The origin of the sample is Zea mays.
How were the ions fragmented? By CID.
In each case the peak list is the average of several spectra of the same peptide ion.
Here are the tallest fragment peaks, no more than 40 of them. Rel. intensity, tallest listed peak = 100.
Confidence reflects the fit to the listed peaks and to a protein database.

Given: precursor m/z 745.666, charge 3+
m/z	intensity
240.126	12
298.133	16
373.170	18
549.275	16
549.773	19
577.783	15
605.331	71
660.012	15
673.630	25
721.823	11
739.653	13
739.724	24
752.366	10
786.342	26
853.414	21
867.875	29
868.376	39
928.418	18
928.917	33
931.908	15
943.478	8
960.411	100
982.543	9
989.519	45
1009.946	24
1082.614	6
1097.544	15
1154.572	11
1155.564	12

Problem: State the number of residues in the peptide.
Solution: Its length is 19 residues.

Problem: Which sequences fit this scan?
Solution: DTVGQYESHM(ox)AFTM(ox)PGLYR
Conf.: 99%

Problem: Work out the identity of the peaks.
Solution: 298.133: b3-H2O; 373.170: b4; 605.331: y5; 673.630: y17+++; 721.823: y12++; 739.653: parent-H2O+++; 752.366: y6; 786.342: y13++; 853.414: y7; 867.875: y14++; 868.376: y14++ isotope; 928.418: y16-CH4SO++; 928.917: y16-CH4SO++ isotope; 931.908: y15++; 960.411: y16++; 1009.946: y17++